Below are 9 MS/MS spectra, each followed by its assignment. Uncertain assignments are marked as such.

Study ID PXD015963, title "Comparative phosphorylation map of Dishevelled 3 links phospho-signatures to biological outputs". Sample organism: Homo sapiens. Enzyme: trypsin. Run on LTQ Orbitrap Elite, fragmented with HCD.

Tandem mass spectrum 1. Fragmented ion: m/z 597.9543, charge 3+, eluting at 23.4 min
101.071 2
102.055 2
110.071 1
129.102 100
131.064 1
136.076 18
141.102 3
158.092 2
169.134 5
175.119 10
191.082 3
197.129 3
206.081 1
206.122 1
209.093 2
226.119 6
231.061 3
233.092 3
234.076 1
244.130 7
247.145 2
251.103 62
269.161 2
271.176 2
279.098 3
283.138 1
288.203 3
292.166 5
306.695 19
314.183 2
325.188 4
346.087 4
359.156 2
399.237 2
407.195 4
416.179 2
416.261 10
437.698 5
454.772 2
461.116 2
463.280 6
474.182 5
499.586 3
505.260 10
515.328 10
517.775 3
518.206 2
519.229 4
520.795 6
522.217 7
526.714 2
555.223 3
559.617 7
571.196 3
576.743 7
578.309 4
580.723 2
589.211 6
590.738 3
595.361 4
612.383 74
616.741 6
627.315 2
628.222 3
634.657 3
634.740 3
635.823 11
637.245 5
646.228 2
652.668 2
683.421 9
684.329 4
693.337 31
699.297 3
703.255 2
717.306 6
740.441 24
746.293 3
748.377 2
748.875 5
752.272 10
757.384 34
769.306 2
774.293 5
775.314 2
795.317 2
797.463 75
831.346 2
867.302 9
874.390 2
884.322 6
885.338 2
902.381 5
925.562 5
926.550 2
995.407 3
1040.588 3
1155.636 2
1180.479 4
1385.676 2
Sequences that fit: no peptide assigned

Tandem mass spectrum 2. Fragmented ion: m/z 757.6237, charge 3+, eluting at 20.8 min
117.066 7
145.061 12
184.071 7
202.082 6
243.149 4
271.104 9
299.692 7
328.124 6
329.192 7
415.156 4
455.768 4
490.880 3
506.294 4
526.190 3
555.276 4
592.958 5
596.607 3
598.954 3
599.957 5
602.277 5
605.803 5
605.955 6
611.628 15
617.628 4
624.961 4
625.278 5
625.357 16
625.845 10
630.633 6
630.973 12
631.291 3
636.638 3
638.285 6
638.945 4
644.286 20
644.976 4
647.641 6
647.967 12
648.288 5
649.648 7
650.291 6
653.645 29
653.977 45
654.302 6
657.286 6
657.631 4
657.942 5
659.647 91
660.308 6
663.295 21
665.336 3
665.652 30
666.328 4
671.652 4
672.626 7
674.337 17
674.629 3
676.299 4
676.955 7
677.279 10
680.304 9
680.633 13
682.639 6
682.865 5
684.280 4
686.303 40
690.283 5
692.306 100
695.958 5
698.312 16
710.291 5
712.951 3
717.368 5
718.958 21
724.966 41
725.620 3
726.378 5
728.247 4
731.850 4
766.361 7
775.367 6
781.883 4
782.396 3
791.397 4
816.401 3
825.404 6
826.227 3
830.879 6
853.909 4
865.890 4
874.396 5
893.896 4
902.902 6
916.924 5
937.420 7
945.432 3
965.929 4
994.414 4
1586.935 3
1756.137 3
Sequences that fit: {"SGGS[+79.9663]GSES[+79.9663]DHTTRSS[+79.9663]LRGPR": 0.40, "SGGS[+79.9663]GSES[+79.9663]DHTTRS[+79.9663]SLRGPR": 0.40, "SGGS[+79.9663]GSES[+79.9663]DHTT[+79.9663]RSSLRGPR": 0.05, "none of these": 0.15}
Localization is not certain.
Marked peaks (first sequence):
117.066,a2
145.061,b2
184.071,b3-H2O
202.082,b3
243.149,y4++
271.104,b4-H3PO4
299.692,y5++
328.124,b5-H3PO4
329.192,y3
415.156,b6-H3PO4
455.768,y8-H3PO4++
506.294,y9-H3PO4++
555.276,y9++
605.803,y10++
625.357,y11-H3PO4++
665.336,y11-H2O++
674.337,y11++
682.865,y12-H3PO4++
724.966,prec-H3PO4+++
731.850,y12++
766.361,y13-H3PO4++
826.227,b9-H3PO4
830.879,y14-H3PO4++
874.396,y15-H3PO4++
902.902,y16-H3PO4++

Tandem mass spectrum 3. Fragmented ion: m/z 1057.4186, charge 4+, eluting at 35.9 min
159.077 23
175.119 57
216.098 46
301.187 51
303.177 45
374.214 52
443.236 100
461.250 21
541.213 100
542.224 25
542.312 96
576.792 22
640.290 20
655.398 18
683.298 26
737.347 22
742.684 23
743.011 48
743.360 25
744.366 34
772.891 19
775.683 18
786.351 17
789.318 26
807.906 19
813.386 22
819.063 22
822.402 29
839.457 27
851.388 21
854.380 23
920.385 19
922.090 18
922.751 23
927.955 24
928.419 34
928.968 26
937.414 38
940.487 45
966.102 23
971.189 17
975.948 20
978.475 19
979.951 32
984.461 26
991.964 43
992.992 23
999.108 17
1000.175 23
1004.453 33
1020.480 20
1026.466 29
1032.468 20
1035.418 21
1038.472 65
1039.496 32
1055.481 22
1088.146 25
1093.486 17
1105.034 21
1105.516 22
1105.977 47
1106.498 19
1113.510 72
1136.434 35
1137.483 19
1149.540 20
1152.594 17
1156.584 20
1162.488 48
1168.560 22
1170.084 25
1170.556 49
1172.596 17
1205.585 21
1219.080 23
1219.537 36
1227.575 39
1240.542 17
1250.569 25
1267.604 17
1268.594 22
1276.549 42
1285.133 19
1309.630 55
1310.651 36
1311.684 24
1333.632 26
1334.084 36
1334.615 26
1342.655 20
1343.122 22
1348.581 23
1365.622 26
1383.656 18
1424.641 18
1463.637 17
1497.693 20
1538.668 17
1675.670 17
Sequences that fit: {"TGGIGDSRPPSFHPHAGGGS[+79.9663]QENLDNDT[+79.9663]ETDS[+79.9663]LVS[+79.9663]AQR": 0.80, "TGGIGDSRPPS[+79.9663]FHPHAGGGSQENLDNDT[+79.9663]ETDS[+79.9663]LVS[+79.9663]AQR": 0.05, "none of these": 0.15}
Localization is not certain.
Marked peaks (first sequence):
159.077,b2
175.119,y1
216.098,b3
303.177,y2
374.214,y3
443.236,y4-H3PO4
541.213,y4
542.312,y5-H3PO4
640.290,y5
655.398,y6-H3PO4
744.366,b8
937.414,y8-H3PO4
991.964,b21-H3PO4++
1038.472,y9-H3PO4
1113.510,b23-H3PO4++
1136.434,y9
1162.488,b23++
1227.575,b25-H3PO4++
1276.549,b25++
1285.133,b35+++
1309.630,b13

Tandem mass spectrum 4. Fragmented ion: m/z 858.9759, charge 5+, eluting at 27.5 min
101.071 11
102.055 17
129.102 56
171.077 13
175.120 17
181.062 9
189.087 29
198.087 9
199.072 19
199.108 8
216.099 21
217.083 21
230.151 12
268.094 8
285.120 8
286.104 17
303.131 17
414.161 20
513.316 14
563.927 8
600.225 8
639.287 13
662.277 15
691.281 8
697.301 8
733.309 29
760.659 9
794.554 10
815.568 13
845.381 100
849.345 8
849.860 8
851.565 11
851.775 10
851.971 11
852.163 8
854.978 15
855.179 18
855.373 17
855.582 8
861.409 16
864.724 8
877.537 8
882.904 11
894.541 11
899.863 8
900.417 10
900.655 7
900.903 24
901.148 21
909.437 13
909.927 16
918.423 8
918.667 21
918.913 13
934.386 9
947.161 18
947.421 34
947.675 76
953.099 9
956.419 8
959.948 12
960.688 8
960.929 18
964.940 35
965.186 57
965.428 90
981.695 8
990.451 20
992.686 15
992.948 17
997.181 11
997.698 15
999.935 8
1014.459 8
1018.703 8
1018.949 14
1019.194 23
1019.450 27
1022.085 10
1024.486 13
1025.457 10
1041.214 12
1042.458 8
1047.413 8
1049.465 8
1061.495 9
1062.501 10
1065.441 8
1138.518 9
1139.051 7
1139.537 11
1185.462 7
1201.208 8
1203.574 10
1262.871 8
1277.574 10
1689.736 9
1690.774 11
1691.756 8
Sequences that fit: {"ESSQADAAEAAREDHEDAEDLETKPTVDSEAEKAENEDR isolated at M+3": 0.90}
Molecular formula: C170H267N51O79
Stretches of unproven order: E1-S2, S3-D14, H15-E16, D17-E19, D20-L21, P25-D28, S29-E30, E35-D38
Marked peaks:
101.071,imm. Q
102.055,a1
175.120,y1
189.087,a2
199.072,b2-H2O
217.083,b2
285.120,int. SSQ-H2O
286.104,b3-H2O
303.131,int. SSQ
414.161,b4-H2O
563.927,y15+++
600.225,b6-H2O
639.287,y11++
662.277,y5
733.309,y6
845.381,y15++
849.345,b16++
854.978,prec-NH3^5
855.179,prec-NH3^5 isotope
855.373,prec-NH3^5 2nd isotope
855.582,prec-NH3^5 3rd isotope
861.409,y7
900.417,y16-H2O++
900.903,y16-NH3++
909.437,y16++
953.099,y25+++
959.948,y17++
990.451,y8
1024.486,y18++
1061.495,y9
1062.501,y9 isotope
1138.518,y20++
1185.462,b22++
1277.574,y11
1689.736,y15
1691.756,y30-NH3++

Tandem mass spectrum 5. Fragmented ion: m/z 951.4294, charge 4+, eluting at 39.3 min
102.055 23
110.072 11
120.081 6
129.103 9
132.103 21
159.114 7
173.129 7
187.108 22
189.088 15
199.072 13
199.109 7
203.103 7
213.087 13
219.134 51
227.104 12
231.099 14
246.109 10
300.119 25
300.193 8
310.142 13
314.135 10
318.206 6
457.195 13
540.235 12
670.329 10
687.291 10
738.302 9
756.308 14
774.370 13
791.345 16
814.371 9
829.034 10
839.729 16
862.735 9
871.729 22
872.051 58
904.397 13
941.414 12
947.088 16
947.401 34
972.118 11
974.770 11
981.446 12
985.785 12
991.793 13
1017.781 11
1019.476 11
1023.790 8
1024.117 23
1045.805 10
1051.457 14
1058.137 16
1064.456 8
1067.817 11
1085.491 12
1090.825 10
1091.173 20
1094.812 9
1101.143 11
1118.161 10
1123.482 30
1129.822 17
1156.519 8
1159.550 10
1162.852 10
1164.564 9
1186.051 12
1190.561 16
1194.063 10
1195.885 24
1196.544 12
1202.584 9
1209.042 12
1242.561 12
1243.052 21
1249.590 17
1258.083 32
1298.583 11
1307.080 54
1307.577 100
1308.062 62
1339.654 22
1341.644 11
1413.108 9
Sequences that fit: {"TSGIGDSRPPSFHPNVS[+79.9663]SSHENLEPETETESVVSL": 0.40, "TSGIGDSRPPSFHPNVSS[+79.9663]SHENLEPETETESVVSL": 0.25, "TSGIGDSRPPSFHPNVSSS[+79.9663]HENLEPETETESVVSL": 0.20}
Localization is not certain.
Marked peaks (first sequence):
102.055,imm. E
110.072,imm. H
120.081,imm. F
132.103,y1
189.088,b2
219.134,y2
246.109,b3
300.193,y3-H2O
318.206,y3
457.195,int. EPET
670.329,b13++
687.291,int. PETETE
774.370,b8
871.729,b24+++
947.088,b26+++
1023.790,b28+++
1024.117,b28+++ isotope
1064.456,b20++
1129.822,y30+++
1190.561,y11
1202.584,b12
1242.561,b23++
1258.083,b24-H3PO4++
1298.583,b24-NH3++
1307.080,b24++
1307.577,b24++ isotope
1339.654,b13

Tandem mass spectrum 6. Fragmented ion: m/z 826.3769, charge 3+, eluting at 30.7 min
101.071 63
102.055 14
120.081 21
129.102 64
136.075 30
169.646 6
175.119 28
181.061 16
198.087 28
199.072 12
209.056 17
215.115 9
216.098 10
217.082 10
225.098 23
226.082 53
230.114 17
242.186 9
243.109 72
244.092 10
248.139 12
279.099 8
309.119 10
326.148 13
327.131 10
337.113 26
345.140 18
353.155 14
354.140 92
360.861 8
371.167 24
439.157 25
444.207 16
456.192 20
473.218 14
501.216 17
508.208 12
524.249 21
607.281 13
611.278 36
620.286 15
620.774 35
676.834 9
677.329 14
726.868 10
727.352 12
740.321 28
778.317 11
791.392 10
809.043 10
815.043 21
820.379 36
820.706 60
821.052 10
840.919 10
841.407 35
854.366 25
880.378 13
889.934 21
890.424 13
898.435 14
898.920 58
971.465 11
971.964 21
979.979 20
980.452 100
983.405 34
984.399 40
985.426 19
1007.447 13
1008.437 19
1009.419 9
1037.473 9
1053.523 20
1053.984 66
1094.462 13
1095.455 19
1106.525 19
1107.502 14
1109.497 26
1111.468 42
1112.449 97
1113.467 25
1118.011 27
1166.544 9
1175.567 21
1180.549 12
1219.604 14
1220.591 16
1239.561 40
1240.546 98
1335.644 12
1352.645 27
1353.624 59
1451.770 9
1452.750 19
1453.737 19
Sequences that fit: {"QNQFYDTQVIKQ[+0.9840]ENESGYER": 0.60, "QNQFYDTQ[+0.9840]VIKQENESGYER": 0.35}
Localization is not certain.
Marked peaks (first sequence):
101.071,a1
102.055,imm. E
120.081,imm. F
136.075,imm. Y
175.119,y1
199.072,int. DT-H2O
215.115,a2
216.098,int. EN-CO
217.082,int. DT
225.098,b2-H2O
226.082,b2-NH3
230.114,int. TQ
242.186,int. IK
243.109,b2
244.092,int. EN
279.099,int. YD
327.131,int. DTQ-H2O
345.140,int. DTQ
353.155,b3-H2O
354.140,b3-NH3
371.167,b3
444.207,int. DTQV
501.216,b4-NH3
524.249,y4
611.278,y5
620.774,y10++
740.321,y6
778.317,b6-H2O
820.379,prec-H2O+++
820.706,prec-NH3+++
841.407,y14++
854.366,y7
898.920,y15++
980.452,y16++
983.405,y8
1053.984,y17++
1109.497,y18-NH3++
1112.449,y9
1118.011,y18++
1240.546,y10
1353.624,y11

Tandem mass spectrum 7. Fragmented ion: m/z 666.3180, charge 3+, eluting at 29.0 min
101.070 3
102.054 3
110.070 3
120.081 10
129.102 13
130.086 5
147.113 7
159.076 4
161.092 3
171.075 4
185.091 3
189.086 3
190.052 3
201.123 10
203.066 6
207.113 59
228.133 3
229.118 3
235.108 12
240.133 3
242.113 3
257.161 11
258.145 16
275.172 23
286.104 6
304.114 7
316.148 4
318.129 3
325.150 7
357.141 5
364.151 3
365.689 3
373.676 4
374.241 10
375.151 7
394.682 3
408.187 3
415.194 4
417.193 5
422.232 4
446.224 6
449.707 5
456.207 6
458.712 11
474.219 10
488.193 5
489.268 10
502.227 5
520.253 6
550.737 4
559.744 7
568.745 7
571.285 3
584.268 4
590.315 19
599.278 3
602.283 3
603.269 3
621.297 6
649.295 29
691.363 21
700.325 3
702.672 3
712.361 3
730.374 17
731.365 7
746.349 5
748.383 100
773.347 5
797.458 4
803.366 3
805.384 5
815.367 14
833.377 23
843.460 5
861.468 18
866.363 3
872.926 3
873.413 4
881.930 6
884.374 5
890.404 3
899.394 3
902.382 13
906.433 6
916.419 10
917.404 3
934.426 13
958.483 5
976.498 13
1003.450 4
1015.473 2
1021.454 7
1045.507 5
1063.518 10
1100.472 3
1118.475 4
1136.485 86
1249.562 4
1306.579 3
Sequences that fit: {"SFEREPSTSDLGTTDVQK": 0.99}
Molecular formula: C83H133N23O34
Stretches of unproven order: S1-F2
Marked peaks:
101.070,imm. Q
102.054,imm. E
120.081,imm. F
129.102,y1-H2O
130.086,y1-NH3
147.113,y1
159.076,int. GT
161.092,int. ST-CO
171.075,int. ST-H2O
185.091,int. PS
189.086,int. ST
201.123,int. DL-CO
203.066,int. SD
207.113,a2
228.133,int. VQ
229.118,int. DL
235.108,b2
257.161,y2-H2O
258.145,y2-NH3
275.172,y2
286.104,int. TSD-H2O
304.114,int. TSD
316.148,b5-H2O++
318.129,int. TTD
325.150,b5++
364.151,b3
365.689,y7-H2O++
373.676,b6++
374.241,y3
375.151,int. GTTD
408.187,b7-H2O++
415.194,int. ERE
417.193,b7++
422.232,y8-H2O++
458.712,b8-H2O++
489.268,y4
502.227,b9-H2O++
520.253,b4
559.744,b10-H2O++
568.745,b10++
590.315,y5
621.297,a5
649.295,b5
691.363,y6
730.374,y7-H2O
746.349,b6
748.383,y7
805.384,a7
815.367,b7-H2O
833.377,b7
843.460,y8-H2O
861.468,y8
872.926,y16-H2O++
873.413,y16-NH3++
881.930,y16++
906.433,a8
916.419,b8-H2O
917.404,b8-NH3
934.426,b8
958.483,y9-H2O
976.498,y9
1003.450,b9-H2O
1021.454,b9
1045.507,y10-H2O
1063.518,y10
1118.475,b10-H2O
1136.485,b10
1249.562,b11
1306.579,b12

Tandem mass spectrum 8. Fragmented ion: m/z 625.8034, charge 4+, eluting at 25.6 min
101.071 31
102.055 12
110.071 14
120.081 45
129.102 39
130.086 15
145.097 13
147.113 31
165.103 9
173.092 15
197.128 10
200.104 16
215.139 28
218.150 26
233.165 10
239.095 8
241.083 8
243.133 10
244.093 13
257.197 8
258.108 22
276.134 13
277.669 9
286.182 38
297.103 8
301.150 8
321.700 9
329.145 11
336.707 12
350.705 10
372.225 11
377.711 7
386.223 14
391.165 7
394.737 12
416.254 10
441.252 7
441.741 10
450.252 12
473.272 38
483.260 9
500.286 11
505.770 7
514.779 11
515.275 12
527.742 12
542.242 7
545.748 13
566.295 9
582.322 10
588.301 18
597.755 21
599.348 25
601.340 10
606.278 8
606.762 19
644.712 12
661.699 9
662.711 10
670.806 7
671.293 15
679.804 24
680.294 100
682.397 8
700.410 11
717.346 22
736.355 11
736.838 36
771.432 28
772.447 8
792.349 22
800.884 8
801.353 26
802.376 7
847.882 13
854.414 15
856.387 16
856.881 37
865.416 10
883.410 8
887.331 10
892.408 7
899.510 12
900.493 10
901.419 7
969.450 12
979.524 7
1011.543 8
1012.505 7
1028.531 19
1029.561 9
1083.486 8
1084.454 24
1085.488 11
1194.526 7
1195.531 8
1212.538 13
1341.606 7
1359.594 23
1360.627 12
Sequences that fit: {"KKDQVTAQEIFQ[+0.9840]DNHEDGPTAK": 0.55, "KKDQVTAQEIFQDN[+0.9840]HEDGPTAK": 0.40}
Localization is not certain.
Marked peaks (first sequence):
101.071,imm. Q
102.055,imm. E
110.071,imm. H
120.081,imm. F
129.102,b2++
130.086,y1-NH3
145.097,int. TA-CO
147.113,y1
173.092,int. TA
200.104,int. AQ
215.139,int. EI-CO
218.150,y2
243.133,int. EI
244.093,int. DQ
257.197,b2
258.108,int. QE
301.150,int. TAQ
329.145,int. AQE
350.705,b6++
372.225,b3
377.711,b7-NH3++
386.223,b7++
416.254,y4
441.252,b8-H2O++
441.741,b8-NH3++
450.252,b8++
473.272,y5
483.260,b4-NH3
500.286,b4
505.770,b9-H2O++
514.779,b9++
542.242,y10++
582.322,b5-NH3
588.301,y6
597.755,y11-H2O++
599.348,b5
606.762,y11++
671.293,y12-H2O++
680.294,y12++
682.397,b6-H2O
700.410,b6
717.346,y7
736.838,y13++
771.432,b7
792.349,y14-H2O++
801.353,y14++
854.414,y8
856.387,y15-H2O++
856.881,y15-NH3++
892.408,y16-NH3++
899.510,b8
1028.531,b9
1083.486,y10
1359.594,y12

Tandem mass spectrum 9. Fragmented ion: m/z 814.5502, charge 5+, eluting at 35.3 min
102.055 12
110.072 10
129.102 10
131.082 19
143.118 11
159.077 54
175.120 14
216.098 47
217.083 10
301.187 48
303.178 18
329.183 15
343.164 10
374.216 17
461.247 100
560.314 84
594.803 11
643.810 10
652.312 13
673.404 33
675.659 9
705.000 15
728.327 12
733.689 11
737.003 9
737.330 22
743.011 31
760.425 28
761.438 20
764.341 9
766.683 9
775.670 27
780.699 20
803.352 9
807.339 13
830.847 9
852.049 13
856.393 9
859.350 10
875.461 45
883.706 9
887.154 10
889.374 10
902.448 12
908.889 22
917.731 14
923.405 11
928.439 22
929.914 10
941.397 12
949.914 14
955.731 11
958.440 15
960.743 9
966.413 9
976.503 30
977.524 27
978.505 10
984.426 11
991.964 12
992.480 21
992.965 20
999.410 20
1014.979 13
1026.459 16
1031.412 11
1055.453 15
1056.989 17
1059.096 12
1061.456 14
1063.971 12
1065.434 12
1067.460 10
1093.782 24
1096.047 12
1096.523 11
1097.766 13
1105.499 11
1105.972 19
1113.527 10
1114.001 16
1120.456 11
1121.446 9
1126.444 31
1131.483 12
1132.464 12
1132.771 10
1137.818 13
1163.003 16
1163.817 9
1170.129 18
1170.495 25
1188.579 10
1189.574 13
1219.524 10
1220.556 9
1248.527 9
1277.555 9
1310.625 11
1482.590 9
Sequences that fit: {"TGGIGDSRPPSFHPHAGGGS[+79.9663]QENLDNDT[+79.9663]ETDSLVSAQR isolated at M+2": 0.25, "TGGIGDS[+79.9663]RPPSFHPHAGGGSQENLDNDT[+79.9663]ETDSLVSAQR isolated at M+2": 0.25, "TGGIGDSRPPS[+79.9663]FHPHAGGGSQENLDNDT[+79.9663]ETDSLVSAQR isolated at M+2": 0.20, "TGGIGDS[+79.9663]RPPS[+79.9663]FHPHAGGGSQENLDNDTETDSLVSAQR isolated at M+2": 0.10, "none of these": 0.20}
Localization is not certain.
Marked peaks (first sequence):
102.055,imm. E
110.072,imm. H
131.082,a2
159.077,b2
175.120,y1
216.098,b3
301.187,a4
303.178,y2
329.183,b4
343.164,int. NLD
374.216,y3
461.247,y4
560.314,y5
594.803,y11-H3PO4++
652.312,y12-H3PO4++
673.404,y6
737.330,b22+++
760.425,y7
856.393,b18-NH3++
875.461,y8
889.374,b26+++
976.503,y9
991.964,b21-H3PO4++
1188.579,y11-H3PO4
1189.574,y11-H3PO4 isotope